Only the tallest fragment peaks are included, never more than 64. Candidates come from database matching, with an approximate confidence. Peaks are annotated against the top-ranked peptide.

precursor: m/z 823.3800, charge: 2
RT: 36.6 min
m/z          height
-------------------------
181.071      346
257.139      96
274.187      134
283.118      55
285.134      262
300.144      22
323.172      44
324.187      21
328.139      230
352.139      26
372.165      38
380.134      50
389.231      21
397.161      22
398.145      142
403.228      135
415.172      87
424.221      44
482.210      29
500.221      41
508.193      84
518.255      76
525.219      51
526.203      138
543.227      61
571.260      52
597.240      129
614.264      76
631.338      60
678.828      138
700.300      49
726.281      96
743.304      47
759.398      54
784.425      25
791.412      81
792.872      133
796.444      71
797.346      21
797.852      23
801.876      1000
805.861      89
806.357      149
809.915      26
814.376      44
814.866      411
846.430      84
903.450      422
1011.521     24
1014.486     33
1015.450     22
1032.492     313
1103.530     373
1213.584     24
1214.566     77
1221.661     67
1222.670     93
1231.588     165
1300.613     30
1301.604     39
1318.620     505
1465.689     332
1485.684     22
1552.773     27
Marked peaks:
y2 +VR 274.19
y3 +E 403.23
y4 +D 518.26
y5 +L 631.34
y6 +Q 759.40
y7 +S 846.43
y8 +G 903.45
y9 +E 1032.49
y10 +A 1103.53
y11 +Q 1231.59
y12 +S 1318.62
y13 +F 1465.69
b1 +[Carbamyl]-H 181.07
b2 +F 328.14
b3 +S 415.17
b4 +Q 543.23
b5 +A 614.26
b6 +E 743.30
y9-H2O 1014.49
y11-H2O 1213.58
y11-NH3 1214.57
y12-H2O 1300.61
y12-NH3 1301.60
b3-H2O 397.16
b4-H2O 525.22
b4-NH3 526.20
b5-NH3 597.24
b6-NH3 726.28
a2 300.14
p-H2O 2+ 814.38
p-NH3 2+ 814.87
Candidate peptides:
1) [Carbamyl]-HFSQAEGSQLDEVR	99%
Modified residues: carbamylation on the N-terminus | Error: -2.3 ppm | Matched intensity: 60% | Bonds covered: 12 of 13 | Neutral mass: 1644.745 Da

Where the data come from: The sample was sourced from Homo sapiens. Conditions of this sample: strain: BT-474; material: cultured breast cancer cells; extract: full proteome, hydrophilic strong anion exchange fractionation; fraction: 14. The proteins had been digested by trypsin. Peptide fragmentation: HCD.